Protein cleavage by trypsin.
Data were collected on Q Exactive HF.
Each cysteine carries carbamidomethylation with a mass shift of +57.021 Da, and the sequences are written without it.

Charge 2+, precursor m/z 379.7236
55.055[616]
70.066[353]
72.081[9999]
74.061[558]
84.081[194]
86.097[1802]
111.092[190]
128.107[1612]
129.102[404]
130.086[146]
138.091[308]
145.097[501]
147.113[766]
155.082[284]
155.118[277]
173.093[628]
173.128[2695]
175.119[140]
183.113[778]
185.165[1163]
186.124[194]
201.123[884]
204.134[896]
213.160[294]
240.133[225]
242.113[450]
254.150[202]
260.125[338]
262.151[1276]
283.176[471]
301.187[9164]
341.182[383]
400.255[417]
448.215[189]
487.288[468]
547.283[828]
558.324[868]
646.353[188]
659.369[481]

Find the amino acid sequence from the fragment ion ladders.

With m/z 379.7236 and charge 2+, the precursor has a neutral mass of 757.433 Da.

For the y series, read from the C-terminus and start from water plus a proton (19.018):
y1 147.113: +128.095 = K
y2 204.134: +57.021 = G
y3 301.187: +97.053 = P
y4 400.255: +99.068 = V
y5 487.288: +87.033 = S
y6 558.324: +71.036 = A
y7 659.369: +101.045 = T
End of the y ladder to MH+: 99.07 = V

Match: VTASVPGK, calculated mass 757.433 Da.

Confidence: firm
Identified fragments: Imm-P 70.066 | Imm-V 72.081 | Imm-T 74.061 | Imm-K-NH3 84.081 | y1-H2O 129.102 | y1-NH3 130.086 | internal TA-CO 145.097 | y1 147.113 | internal PG 155.082 | internal TA 173.093 | a2 173.128 | b2-H2O 183.113 | y2-H2O 186.124 | b2 201.123 | y2 204.134 | internal TAS-H2O 242.113 | b3-H2O 254.150 | internal TAS 260.125 | y3-H2O 283.176 | y3 301.187 | b4-H2O 341.182 | y4 400.255 | y5 487.288 | y6 558.324 | y7 659.369